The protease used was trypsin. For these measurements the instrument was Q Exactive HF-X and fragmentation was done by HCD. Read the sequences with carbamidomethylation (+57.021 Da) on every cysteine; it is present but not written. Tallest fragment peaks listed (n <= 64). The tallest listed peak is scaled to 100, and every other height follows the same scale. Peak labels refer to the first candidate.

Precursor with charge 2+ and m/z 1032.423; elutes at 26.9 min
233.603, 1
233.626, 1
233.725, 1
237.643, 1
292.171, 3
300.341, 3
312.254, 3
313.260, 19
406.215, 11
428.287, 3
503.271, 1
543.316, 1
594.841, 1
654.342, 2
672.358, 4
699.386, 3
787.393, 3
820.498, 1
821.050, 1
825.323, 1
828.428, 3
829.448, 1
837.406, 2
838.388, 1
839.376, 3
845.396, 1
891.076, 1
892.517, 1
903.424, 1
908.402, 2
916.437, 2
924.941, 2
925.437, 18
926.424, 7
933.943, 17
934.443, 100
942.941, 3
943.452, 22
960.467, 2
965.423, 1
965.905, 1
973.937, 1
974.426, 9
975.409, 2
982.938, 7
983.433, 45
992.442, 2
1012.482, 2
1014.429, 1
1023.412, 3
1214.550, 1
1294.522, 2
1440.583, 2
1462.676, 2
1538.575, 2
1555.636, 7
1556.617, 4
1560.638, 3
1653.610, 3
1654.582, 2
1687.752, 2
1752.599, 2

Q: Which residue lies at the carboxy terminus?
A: Arginine, written R.

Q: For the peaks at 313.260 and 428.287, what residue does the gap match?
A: They sit 115.027 apart, and that matches aspartate (D) (residue mass 115.027).

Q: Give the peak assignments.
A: 313.260 (y2+ +K[Label:2H(4)]R[Label:13C(6)]), 428.287 (y3+ +D), 543.316 (y4+ +D), 672.358 (y5+ +E), 787.393 (y6+ +D), 292.171 (b2+ +R[Label:13C(6)]E), 406.215 (b3+ +N), 503.271 (b4+ +P), 699.386 (b6+ +PV), 828.428 (b7+ +E), 943.452 (b8+ +D), 654.342 (y5-H2O+), 1560.638 (y13-H3PO4+), 925.437 (b8-H2O+), 926.424 (b8-NH3+), 1012.482 (b9-H3PO4+), 1294.522 (b11-H3PO4+), 1538.575 (b13-H3PO4+), 1653.610 (b14-H3PO4+), 983.433 (prec-H3PO4++), 1023.412 (prec-H2O++)

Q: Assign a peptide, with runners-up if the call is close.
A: R[Label:13C(6)]ENPPVEDS[Phospho]S[Phospho]DEDDK[Label:2H(4)]R[Label:13C(6)]
Est. probability: 99%

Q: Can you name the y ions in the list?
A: y2, y3, y4, y5 and y6.

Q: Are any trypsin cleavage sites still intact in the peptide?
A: There are none.

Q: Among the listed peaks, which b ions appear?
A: b2, b3, b4, b6, b7 and b8.